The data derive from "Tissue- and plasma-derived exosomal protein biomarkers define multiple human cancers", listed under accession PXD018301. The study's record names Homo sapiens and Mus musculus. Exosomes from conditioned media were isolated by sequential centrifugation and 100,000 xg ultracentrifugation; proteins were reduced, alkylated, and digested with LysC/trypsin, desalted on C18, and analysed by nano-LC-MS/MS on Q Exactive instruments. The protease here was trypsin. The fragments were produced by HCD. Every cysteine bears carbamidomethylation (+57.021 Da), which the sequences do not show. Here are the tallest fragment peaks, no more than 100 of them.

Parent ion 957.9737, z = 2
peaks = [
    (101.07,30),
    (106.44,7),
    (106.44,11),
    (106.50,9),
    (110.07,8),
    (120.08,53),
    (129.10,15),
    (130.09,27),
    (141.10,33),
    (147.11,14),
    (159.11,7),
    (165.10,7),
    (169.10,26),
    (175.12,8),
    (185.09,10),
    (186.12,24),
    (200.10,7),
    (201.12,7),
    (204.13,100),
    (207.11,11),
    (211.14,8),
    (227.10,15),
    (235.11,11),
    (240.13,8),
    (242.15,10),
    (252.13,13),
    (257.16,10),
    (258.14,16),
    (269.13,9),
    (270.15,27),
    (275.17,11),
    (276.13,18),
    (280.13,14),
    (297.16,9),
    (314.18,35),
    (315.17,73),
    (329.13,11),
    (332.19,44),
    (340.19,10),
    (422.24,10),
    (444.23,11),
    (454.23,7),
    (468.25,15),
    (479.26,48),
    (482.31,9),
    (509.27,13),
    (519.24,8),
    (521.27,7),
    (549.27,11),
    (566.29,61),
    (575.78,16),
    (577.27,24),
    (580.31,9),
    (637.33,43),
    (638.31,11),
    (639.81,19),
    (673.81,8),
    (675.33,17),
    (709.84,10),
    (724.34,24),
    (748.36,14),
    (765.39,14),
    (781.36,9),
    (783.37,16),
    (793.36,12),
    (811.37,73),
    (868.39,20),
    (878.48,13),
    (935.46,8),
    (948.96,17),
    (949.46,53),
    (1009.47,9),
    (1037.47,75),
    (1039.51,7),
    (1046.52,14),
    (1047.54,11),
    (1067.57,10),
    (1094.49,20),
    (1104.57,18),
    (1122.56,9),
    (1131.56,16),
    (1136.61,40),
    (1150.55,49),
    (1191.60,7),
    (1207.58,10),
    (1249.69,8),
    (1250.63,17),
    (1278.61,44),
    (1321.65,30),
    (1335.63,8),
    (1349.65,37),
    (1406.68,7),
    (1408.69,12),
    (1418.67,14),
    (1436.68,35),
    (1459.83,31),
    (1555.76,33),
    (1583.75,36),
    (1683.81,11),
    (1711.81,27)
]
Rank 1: not identified
Measured neutral mass: 1913.933 Da